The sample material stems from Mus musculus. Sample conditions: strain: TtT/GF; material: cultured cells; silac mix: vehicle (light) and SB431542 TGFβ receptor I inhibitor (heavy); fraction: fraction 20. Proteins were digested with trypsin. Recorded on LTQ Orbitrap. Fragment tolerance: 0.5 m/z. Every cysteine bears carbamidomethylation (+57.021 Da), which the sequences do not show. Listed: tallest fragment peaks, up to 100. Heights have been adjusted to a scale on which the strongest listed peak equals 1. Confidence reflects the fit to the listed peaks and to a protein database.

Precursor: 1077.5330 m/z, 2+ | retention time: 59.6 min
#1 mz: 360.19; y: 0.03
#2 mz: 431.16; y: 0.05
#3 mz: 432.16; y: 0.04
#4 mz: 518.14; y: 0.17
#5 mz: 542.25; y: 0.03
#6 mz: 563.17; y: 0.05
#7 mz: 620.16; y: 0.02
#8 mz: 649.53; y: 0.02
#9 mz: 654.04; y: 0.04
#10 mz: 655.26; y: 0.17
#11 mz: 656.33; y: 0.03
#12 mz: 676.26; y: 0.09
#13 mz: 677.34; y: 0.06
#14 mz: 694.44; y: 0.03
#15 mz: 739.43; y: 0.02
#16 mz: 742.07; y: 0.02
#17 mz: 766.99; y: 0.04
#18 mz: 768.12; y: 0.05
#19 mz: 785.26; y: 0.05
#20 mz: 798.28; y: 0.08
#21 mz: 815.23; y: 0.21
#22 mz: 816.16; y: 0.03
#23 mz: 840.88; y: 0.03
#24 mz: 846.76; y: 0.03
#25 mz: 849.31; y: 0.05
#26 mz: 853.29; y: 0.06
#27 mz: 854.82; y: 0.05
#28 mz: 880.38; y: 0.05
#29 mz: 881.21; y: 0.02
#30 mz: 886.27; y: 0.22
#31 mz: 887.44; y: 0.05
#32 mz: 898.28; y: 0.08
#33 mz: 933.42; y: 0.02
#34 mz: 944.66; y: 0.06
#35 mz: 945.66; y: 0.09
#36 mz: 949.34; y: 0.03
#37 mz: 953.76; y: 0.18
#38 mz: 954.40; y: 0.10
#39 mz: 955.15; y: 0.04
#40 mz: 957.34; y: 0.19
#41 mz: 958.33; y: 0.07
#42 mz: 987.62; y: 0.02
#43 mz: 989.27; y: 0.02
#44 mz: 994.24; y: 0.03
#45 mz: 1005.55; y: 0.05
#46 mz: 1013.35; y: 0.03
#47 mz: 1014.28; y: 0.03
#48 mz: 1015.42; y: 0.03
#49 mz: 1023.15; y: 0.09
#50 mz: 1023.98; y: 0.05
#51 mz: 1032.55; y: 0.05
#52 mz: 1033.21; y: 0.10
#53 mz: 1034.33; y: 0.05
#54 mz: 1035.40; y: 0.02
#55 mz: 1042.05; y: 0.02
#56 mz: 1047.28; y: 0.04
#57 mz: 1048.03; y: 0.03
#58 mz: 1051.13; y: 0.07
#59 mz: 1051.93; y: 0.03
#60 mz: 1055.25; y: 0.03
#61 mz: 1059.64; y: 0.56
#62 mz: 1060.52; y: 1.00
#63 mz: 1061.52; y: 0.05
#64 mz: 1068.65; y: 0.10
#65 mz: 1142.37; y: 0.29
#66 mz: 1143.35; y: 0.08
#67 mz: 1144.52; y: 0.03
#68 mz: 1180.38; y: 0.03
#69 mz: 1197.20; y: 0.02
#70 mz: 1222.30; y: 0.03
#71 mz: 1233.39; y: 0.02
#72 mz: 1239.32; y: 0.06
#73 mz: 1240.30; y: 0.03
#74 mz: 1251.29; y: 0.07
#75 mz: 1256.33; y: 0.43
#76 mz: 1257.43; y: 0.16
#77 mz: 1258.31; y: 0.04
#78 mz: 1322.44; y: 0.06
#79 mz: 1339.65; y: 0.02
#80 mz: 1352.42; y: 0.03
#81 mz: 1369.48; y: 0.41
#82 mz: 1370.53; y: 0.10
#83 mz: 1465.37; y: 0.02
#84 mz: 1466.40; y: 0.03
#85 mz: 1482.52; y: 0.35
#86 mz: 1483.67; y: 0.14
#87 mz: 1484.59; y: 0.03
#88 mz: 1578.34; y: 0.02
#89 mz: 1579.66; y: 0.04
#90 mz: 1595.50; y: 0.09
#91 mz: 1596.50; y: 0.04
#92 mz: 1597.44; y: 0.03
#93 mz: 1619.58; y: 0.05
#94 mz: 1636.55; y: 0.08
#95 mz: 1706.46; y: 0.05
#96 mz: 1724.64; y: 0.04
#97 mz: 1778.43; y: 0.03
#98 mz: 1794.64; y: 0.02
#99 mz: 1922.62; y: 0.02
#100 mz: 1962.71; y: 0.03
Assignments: 360.19 -> y3, 431.16 -> y4, 518.14 -> y5, 655.26 -> y6, 815.23 -> y7, 886.27 -> y8, 957.34 -> y9, 1142.37 -> y11, 1256.33 -> y12, 1369.48 -> y13, 1482.52 -> y14, 1595.50 -> y15, 854.82 -> y16++, 953.76 -> y18++, 785.26 -> b7, 898.28 -> b8, 1339.65 -> b13, 1636.55 -> b15, 1794.64 -> b17, 1239.32 -> y12-NH3, 1352.42 -> y13-NH3, 676.26 -> y13-H2O++, 880.38 -> b8-H2O, 1180.38 -> b11-NH3, 1619.58 -> b15-NH3, 1962.71 -> b19-NH3, 798.28 -> y15++ or y7-NH3, 1068.65 -> precursor-H2O++, 656.33 -> y6 isotope, 816.16 -> y7 isotope, 881.21 -> b8-H2O isotope, 887.44 -> y8 isotope, 958.33 -> y9 isotope, 1143.35 -> y11 isotope, 1240.30 -> y12-NH3 isotope, 1257.43 -> y12 isotope, 1370.53 -> y13 isotope, 1483.67 -> y14 isotope, 1596.50 -> y15 isotope
Sequences that fit:
1) CSPTLLLLNGQAACHSAQGR: 0.99
Modifications: only the fixed ones | Precursor mass error: +2.1 ppm | Bonds covered: 14 of 19 | Protein match: Coatomer subunit epsilon (Cope, O89079) | Observed mass: 2153.051 Da | Order not fixed by the main ion series: C1-S2, P3-T4, G10-Q11, Q18-R20